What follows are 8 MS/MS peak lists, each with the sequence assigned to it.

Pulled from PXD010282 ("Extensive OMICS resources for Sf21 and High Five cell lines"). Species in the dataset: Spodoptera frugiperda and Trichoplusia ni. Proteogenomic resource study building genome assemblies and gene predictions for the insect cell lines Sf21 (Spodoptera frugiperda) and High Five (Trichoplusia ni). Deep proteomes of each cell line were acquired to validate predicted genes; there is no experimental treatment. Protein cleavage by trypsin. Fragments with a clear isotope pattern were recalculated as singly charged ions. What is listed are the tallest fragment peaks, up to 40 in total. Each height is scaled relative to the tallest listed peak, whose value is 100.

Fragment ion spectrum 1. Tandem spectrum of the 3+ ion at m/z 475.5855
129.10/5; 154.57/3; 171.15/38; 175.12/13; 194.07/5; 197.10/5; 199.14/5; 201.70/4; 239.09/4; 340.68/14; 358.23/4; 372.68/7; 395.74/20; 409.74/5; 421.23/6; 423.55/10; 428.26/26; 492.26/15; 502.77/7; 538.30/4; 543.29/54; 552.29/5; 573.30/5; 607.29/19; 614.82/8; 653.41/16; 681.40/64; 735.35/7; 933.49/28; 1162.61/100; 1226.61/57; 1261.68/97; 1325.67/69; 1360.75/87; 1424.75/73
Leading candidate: VVGRPTAHDAVM[Oxidation]R
Confidence in the match: 99%
Monoisotopic mass: 1423.7354 Da
Peak assignments:
171.15,a2
175.12,y1
199.14,b2
340.68,y6-CH4SO(2+)
372.68,y6(2+)
409.74,b8(2+)
421.23,y3
428.26,y4-CH4SO
492.26,y4
502.77,b10(2+)
543.29,y5-CH4SO
607.29,y5
653.41,a7
681.40,b7
933.49,b9
1162.61,y11-CH4SO
1226.61,y11
1261.68,y12-CH4SO
1325.67,y12
1424.75,precursor

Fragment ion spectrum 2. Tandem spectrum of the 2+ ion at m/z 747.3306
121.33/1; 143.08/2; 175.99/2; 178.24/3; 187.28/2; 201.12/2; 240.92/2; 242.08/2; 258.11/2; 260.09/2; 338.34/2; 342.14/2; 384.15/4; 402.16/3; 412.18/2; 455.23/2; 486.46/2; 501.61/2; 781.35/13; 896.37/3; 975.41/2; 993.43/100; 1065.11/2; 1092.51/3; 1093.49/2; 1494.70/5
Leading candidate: AADGSVPDASEMTSR
Confidence in the match: 90%
Monoisotopic mass: 1492.6464 Da
Peak assignments:
143.08,b2
242.08,DGS-H2O internal
258.11,b3
260.09,DGS internal
384.15,b5-H2O
402.16,b5
781.35,y7
896.37,y8
975.41,y9-H2O
993.43,y9
1092.51,y10

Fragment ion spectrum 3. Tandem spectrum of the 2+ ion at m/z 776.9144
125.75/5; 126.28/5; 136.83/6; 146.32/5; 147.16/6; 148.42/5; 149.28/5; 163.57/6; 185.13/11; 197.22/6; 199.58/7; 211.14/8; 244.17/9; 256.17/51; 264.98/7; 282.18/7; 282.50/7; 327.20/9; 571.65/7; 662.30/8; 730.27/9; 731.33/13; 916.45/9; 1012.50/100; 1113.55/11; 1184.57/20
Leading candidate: LAALATPLAADDDAPK
Confidence in the match: 90%
Monoisotopic mass: 1551.8144 Da
Peak assignments:
185.13,b2
211.14,PL internal
244.17,y2
256.17,b3
282.18,PLA internal
327.20,AALA internal
731.33,y7
1012.50,y10
1113.55,y11
1184.57,y12

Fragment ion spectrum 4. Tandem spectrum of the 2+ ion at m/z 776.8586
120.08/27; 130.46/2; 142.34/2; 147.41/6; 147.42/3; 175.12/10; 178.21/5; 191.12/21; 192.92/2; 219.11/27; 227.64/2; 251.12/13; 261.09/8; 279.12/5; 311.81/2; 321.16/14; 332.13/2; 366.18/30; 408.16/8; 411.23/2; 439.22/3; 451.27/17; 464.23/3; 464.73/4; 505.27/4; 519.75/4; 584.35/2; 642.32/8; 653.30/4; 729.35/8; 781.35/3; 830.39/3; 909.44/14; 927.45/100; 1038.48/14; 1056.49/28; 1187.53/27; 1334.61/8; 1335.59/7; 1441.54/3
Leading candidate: AFFMEPTSHTEQK
Confidence in the match: 99%
Monoisotopic mass: 1551.7028 Da
Peak assignments:
120.08,imm F
191.12,a2
219.11,b2
251.12,FM-CO internal
261.09,ME internal
279.12,FM internal
366.18,b3
408.16,FME internal
464.23,y8(2+)
464.73,y8(2+) 13C
505.27,y4
519.75,y9-H2O(2+)
642.32,y5
729.35,y6
830.39,y7
909.44,y8-H2O
927.45,y8
1038.48,y9-H2O
1056.49,y9
1187.53,y10
1334.61,y11

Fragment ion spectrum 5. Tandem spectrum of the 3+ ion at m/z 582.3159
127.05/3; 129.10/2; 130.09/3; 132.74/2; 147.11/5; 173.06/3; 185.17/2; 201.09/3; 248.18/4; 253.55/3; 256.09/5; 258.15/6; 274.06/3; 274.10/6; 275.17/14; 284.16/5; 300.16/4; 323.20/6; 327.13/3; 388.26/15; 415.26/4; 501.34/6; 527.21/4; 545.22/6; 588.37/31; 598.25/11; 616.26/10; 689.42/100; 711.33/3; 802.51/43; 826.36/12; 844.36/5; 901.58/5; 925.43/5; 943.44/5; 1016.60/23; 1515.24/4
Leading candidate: GDTAEAALDVITSLLQK
Confidence in the match: 99%
Monoisotopic mass: 1743.9254 Da
Peak assignments:
129.10,y1-H2O
130.09,y1-NH3
147.11,y1
173.06,b2
201.09,AE internal
256.09,b3-H2O
258.15,y2-NH3
274.10,b3
275.17,y2
300.16,ALD internal
327.13,b4-H2O
388.26,y3
415.26,ITSL internal
501.34,y4
527.21,b6-H2O
545.22,b6
588.37,y5
598.25,b7-H2O
616.26,b7
689.42,y6
711.33,b8-H2O
802.51,y7
826.36,b9-H2O
844.36,b9
901.58,y8
925.43,b10-H2O
943.44,b10
1016.60,y9

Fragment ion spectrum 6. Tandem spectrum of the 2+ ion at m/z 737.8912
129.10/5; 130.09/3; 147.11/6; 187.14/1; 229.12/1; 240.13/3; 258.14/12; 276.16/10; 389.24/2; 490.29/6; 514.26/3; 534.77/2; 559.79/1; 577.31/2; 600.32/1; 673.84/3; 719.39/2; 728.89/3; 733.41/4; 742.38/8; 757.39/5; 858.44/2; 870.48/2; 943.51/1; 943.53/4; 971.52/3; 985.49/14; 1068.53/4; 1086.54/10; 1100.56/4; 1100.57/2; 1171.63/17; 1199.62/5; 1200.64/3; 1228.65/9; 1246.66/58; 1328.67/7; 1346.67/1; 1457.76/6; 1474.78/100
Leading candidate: LDLREDKDTIEK
Confidence in the match: 99%
Monoisotopic mass: 1473.7675 Da
Peak assignments:
129.10,y1-H2O
130.09,y1-NH3
147.11,y1
229.12,b2
258.14,y2-H2O
276.16,y2
389.24,y3
490.29,y4
514.26,DLRE internal
534.77,b9-H2O(2+)
600.32,b10(2+)
728.89,precursor-H2O(2+)
733.41,y6
742.38,b6
870.48,b7
985.49,b8
1068.53,b9-H2O
1086.54,b9
1171.63,a10
1199.62,b10
1228.65,y10-H2O
1246.66,y10
1328.67,b11
1474.78,precursor

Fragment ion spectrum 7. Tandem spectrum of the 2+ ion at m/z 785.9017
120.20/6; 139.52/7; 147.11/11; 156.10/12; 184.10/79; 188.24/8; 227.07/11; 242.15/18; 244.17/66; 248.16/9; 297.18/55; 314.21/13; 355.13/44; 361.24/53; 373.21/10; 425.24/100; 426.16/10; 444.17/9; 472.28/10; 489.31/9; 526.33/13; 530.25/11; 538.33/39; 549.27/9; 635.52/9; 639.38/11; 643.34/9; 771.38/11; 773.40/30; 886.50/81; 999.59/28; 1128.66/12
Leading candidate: EDQAQLIESAELPK
Confidence in the match: 90%
Monoisotopic mass: 1569.7886 Da
Peak assignments:
147.11,y1
227.07,b2-H2O
244.17,y2
355.13,b3-H2O
426.16,b4-H2O
444.17,b4
773.40,y7
886.50,y8
999.59,y9

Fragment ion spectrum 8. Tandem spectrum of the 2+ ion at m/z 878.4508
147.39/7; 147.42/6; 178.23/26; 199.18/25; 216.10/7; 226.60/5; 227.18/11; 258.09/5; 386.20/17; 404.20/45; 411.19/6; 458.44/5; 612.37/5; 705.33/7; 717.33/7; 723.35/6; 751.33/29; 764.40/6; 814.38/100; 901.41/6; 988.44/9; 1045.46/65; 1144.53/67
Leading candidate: LIATNVVGSSPPSEPC[Carbamidomethyl]K
Confidence in the match: 99%
Monoisotopic mass: 1754.8873 Da
Peak assignments:
199.18,a2
216.10,TN internal
227.18,b2
258.09,PC[Carbamidomethyl] internal
386.20,ATNV internal
404.20,y3
411.19,PPSE internal
612.37,b6
717.33,y6
814.38,y7
901.41,y8
988.44,y9
1045.46,y10
1144.53,y11